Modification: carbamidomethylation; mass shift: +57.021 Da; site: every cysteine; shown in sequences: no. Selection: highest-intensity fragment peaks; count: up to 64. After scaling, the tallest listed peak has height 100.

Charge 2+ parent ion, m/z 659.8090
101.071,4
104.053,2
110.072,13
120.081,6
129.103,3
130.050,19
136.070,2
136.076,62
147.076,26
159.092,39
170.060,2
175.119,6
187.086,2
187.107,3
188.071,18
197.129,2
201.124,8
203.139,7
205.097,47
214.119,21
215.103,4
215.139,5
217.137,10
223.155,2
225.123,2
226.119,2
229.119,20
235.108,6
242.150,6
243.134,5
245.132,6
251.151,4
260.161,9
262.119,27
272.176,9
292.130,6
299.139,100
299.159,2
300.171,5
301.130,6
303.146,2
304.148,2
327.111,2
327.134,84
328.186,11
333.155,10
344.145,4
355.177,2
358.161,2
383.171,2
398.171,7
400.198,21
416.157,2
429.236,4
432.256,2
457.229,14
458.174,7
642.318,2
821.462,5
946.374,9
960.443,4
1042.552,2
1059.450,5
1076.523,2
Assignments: 136.076 -> imm Y; 147.076 -> y1+; 130.050 -> y1-NH3+; 110.072 -> imm H; 946.374 -> b7+; 260.161 -> y2+; 301.130 -> b2+; 242.150 -> y2-H2O+; 243.134 -> y2-NH3+; 1059.450 -> b8+; 101.071 -> imm Q; 416.157 -> b3+; 358.161 -> internal-DLE
Sequence: YHDLECQLIQ (0.65); or something else (0.35)

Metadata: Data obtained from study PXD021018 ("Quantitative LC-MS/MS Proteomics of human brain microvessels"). Taxon: Homo sapiens. Experimental condition: material: brain microvessels; extract: tryptic peptides (FASP). The digesting enzyme was trypsin. Tandem mass spectra were obtained on Q Exactive HF by means of HCD fragmentation.